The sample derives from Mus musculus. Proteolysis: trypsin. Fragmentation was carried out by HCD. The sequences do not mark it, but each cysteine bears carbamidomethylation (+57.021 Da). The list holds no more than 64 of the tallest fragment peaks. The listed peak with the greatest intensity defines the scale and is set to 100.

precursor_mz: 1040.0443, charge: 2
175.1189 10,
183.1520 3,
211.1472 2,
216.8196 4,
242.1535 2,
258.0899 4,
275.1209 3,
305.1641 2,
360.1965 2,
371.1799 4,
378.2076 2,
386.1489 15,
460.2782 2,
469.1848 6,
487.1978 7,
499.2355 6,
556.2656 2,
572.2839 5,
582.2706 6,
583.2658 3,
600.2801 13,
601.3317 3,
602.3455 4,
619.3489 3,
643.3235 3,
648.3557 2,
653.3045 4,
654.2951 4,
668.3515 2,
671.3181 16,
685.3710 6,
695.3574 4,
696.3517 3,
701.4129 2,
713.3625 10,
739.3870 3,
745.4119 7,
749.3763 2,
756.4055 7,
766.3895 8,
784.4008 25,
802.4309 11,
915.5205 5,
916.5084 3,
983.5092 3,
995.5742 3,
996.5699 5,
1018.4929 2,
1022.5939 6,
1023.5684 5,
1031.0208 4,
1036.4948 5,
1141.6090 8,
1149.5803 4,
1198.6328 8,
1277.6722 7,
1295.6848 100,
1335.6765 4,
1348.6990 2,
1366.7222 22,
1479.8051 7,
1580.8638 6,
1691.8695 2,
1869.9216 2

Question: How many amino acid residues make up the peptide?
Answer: The peptide is 20 residues long.

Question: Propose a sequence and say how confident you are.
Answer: LPCQTLAPGPELGPSTAELK (confident, 99%)

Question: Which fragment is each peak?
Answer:
- 460.2782: y(4)
- 648.3557: y(6) +ST
- 745.4119: y(7) +P
- 802.4309: y(8) +G
- 915.5205: y(9) +L
- 1141.6090: y(11) +PE
- 1198.6328: y(12) +G
- 1295.6848: y(13) +P
- 1366.7222: y(14) +A
- 1479.8051: y(15) +L
- 1580.8638: y(16) +T
- 983.5092: y(19)(2+) +PCQ
- 211.1472: b(2) +LP
- 371.1799: b(3) +C
- 499.2355: b(4) +Q
- 600.2801: b(5) +T
- 713.3625: b(6) +L
- 784.4008: b(7) +A
- 1277.6722: b(12)
- 1348.6990: y(14)-H2O
- 1691.8695: y(17)-NH3
- 582.2706: b(5)-H2O
- 583.2658: b(5)-NH3
- 695.3574: b(6)-H2O
- 696.3517: b(6)-NH3
- 766.3895: b(7)-H2O
- 1018.4929: b(10)-NH3
- 183.1520: a(2)
- 572.2839: a(5)
- 685.3710: a(6)
- 756.4055: a(7)
- 258.0899: int PC
- 386.1489: int PCQ
- 487.1978: int PCQT
- 671.3181: int PCQTLA